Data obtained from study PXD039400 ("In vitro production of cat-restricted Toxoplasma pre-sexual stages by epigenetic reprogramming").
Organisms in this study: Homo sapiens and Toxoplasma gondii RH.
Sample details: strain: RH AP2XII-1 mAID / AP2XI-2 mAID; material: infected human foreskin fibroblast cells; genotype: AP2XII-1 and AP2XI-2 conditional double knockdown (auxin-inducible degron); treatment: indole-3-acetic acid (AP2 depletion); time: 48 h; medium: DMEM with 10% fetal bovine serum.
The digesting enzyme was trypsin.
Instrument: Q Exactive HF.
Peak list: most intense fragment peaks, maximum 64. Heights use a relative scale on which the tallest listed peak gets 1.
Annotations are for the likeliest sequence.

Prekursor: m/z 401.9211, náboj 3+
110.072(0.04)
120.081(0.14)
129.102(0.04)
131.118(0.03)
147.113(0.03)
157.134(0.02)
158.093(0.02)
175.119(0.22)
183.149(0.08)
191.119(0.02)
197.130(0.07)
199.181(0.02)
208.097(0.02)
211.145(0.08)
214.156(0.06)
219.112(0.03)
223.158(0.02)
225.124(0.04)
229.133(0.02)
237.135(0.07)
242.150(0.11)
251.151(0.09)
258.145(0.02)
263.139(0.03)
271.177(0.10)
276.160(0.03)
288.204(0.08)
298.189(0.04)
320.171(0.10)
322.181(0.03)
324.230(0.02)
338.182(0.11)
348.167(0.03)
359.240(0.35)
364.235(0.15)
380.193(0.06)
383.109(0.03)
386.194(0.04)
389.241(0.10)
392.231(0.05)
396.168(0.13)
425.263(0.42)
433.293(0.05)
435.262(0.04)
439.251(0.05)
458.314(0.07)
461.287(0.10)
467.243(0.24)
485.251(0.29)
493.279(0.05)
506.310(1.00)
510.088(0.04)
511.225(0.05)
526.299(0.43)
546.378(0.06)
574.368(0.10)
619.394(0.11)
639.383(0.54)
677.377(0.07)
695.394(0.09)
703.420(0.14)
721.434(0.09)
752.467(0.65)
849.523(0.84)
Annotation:
147.113,y1+ +K
276.160,y2+ +E
389.241,y3+ +L
526.299,y4+ +H
639.383,y5+ +I
752.467,y6+ +L
849.523,y7+ +P
425.263,y7++
242.150,b2+ +LQ
129.102,y1-H2O+
258.145,y2-H2O+
225.124,b2-NH3+
435.262,b4-NH3+
214.156,a2+
183.149,internal LP-CO
211.145,internal LP
223.158,internal IH-CO
251.151,internal IH
324.230,internal LPL
364.235,internal LIH
380.193,internal HLE
461.287,internal PLIH
493.279,internal IHLE
574.368,internal PLIHL
703.420,internal PLIHLE
110.072,immonium H
Sequences that fit:
1) LQLPLIHLEK (0.99)
Theoretical neutral mass: 1202.7387 Da | Mass error: +2.3 ppm | Matched intensity: 52% | Cleavages seen: 8 of 9 | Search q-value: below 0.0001